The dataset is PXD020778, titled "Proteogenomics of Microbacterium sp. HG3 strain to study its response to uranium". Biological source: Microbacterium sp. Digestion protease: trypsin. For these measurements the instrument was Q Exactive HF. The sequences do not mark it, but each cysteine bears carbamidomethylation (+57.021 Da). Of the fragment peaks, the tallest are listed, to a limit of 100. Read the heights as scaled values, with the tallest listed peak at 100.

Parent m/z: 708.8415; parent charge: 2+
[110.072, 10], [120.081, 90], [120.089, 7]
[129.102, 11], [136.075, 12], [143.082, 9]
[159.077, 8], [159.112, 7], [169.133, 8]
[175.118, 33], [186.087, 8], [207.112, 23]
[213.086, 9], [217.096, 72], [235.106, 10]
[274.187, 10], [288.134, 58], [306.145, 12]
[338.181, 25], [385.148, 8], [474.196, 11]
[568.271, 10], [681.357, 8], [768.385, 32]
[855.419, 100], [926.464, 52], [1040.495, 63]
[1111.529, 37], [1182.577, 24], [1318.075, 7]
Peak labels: imm F at 120.081; imm Y at 136.075; AA internal at 143.082; SA internal at 159.077; y1 at 175.118; AN internal at 186.087; a2 at 207.112; b2-H2O at 217.096; b2 at 235.106; b3-H2O at 288.134; b3 at 306.145; y2 at 338.181; b5-NH3 at 474.196; y4 at 568.271; y5 at 681.357; y6 at 768.385; y7 at 855.419; y8 at 926.464; y9 at 1040.495; y10 at 1111.529; y11 at 1182.577
Candidates:
* FSAANASSLTEYR [very high]
Molecular formula: C61H93N17O22
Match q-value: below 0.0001
Neutral mass: 1415.668 Da
Residues whose order the peaks leave open: F1-S2, T10-E11